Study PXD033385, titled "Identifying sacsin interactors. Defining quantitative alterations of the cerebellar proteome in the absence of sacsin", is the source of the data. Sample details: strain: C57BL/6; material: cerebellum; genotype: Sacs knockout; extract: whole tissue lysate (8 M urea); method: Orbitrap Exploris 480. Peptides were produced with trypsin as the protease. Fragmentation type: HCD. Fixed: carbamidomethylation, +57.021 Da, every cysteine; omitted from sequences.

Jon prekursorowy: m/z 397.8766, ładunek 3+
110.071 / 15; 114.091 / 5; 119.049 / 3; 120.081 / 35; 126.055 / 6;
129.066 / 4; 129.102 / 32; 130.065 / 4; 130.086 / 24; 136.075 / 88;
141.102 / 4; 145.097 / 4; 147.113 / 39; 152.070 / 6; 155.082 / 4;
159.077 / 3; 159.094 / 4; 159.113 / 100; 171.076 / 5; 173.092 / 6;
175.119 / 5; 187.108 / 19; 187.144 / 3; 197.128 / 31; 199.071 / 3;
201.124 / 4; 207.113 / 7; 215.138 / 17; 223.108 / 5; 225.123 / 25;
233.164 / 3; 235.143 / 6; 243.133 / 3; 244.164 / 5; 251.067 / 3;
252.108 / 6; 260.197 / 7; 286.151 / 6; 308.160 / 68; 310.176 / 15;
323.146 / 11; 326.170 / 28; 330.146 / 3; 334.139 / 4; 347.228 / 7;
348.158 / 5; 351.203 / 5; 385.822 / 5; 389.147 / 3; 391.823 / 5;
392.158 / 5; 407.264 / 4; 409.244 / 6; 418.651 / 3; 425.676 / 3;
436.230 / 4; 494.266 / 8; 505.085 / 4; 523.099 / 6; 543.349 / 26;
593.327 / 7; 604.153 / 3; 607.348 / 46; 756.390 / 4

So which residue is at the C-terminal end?
Lysine (K)

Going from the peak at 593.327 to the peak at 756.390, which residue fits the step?
The peaks are 163.063 apart, matching tyrosine (Y) with residue mass 163.063.

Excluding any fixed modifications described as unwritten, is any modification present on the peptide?
None to report.

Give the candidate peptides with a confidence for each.
ANHIYGEFLK
Confidence: 99%
Next best: none in contention

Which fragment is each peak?
110.071: imm H | 120.081: imm F | 129.102: y1-H2O | 130.086: y1-NH3 | 136.075: imm Y | 147.113: y1 | 260.197: y2 | 323.146: b3 | 334.139: internal GEF | 407.264: y3 | 436.230: b4 | 593.327: y5 | 756.390: y6